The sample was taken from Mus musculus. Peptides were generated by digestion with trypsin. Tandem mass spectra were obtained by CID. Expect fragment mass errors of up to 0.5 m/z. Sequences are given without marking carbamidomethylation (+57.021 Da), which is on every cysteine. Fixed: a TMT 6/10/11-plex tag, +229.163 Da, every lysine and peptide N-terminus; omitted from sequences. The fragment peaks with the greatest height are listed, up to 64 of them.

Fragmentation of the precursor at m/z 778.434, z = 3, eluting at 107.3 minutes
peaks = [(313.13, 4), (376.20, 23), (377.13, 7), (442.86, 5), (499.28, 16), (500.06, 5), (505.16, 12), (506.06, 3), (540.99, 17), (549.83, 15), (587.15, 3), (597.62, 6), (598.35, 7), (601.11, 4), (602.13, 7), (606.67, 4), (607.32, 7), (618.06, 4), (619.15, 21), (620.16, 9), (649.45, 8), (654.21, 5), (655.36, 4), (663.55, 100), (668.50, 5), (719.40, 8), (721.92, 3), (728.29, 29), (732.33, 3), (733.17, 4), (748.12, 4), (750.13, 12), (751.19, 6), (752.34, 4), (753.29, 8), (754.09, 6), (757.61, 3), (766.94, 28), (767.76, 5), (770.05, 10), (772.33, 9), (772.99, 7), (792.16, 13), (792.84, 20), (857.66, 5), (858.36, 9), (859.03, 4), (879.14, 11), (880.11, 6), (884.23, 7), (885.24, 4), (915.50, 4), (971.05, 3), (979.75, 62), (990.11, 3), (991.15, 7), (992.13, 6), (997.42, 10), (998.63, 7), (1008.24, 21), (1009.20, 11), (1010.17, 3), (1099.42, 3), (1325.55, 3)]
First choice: TPIIVMITNIEEMNEK (confident)
Modifications: only the fixed ones
Chemical formula: C97[13C]8H179N21[15N]2O31S2
Monoisotopic mass: 2332.2788 Da
Cleavages seen: 11 of 15
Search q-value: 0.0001
Measured neutral mass: 2332.280 Da
Residues whose order the peaks leave open: T1-I4, M6-I7
Assigned peaks: 376.20 [y1], 377.13 [y1 isotope], 499.28 [b7^2+], 505.16 [y2], 506.06 [y2 isotope], 549.83 [b8^2+], 597.62 [b9-18^2+], 601.11 [y3-18], 602.13 [y3-17], 606.67 [b9^2+], 618.06 [y8^2+], 619.15 [y3], 620.16 [y3 isotope], 654.21 [b4], 663.55 [b10^2+], 728.29 [b11^2+], 733.17 [y4-17], 750.13 [y4], 751.19 [y4 isotope], 753.29 [b5], 772.33 [prec-18^3+], 792.84 [b12^2+], 858.36 [b13^2+], 879.14 [y5], 880.11 [y5 isotope], 979.75 [b15^2+], 997.42 [b7], 1008.24 [y6], 1009.20 [y6 isotope], 1325.55 [b10]